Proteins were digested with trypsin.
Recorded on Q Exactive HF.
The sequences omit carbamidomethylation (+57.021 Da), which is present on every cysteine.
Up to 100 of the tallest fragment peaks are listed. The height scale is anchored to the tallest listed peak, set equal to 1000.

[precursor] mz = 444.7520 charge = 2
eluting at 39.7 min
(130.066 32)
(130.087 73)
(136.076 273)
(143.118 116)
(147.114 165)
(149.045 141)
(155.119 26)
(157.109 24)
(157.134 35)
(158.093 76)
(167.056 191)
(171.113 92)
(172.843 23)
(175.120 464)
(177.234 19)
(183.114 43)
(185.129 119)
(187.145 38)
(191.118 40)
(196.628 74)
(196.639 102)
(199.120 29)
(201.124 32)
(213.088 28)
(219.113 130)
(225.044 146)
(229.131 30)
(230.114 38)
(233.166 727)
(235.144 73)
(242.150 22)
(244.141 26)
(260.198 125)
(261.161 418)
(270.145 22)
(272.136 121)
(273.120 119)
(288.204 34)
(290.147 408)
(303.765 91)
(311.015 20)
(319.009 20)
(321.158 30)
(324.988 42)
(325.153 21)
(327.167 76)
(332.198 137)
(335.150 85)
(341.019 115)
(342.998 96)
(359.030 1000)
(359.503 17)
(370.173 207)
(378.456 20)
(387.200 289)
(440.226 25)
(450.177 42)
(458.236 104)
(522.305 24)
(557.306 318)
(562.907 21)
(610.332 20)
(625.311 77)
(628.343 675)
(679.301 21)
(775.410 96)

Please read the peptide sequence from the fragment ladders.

A neutral mass of 887.489 Da follows from the precursor at m/z 444.7520 with charge 2+.

y series, C-terminal end first, starting from the mass of water plus a proton (19.018):
y1 175.120: +156.102 = R
y2 290.147: +115.027 = possibly D
y3 387.200: +97.053 = P
y4 458.236: +71.036 = A
y5 557.306: +99.070 = V
y6 628.343: +71.037 = A
y7 775.410: +147.067 = F
End of the y ladder to MH+: 113.09 = L/I

The b ions, taken from the N-terminus, build up from a proton (1.007):
b2 261.161: +260.154 = a gap that could be F + L/I
b3 332.198: +71.037 = A

That gives LFAVAP{115.027}R; these steps do not settle the rest. Mass does not tell L from I, so L stands for either.

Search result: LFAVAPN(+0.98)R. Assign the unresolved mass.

115.027 Da is N(+0.98), whose residues add up to 115.027.
Peptide mass: 887.487 Da (calculated).

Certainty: very strong
Fragment assignments: a2 233.166, y6 628.343, y1 175.120, b2 261.161, y2 290.147, y5 557.306, y3 387.200, y3-NH3 370.173, b3 332.198, internal FA 219.113, y2-H2O 272.136, y2-NH3 273.120, internal AV-CO 143.118, y4 458.236, y7 775.410, internal AV 171.113, y1-NH3 158.093, internal FA-CO 191.118, internal PN(+0.98) 213.088, y4-H2O 440.226, y1-H2O 157.109, internal AVA 242.150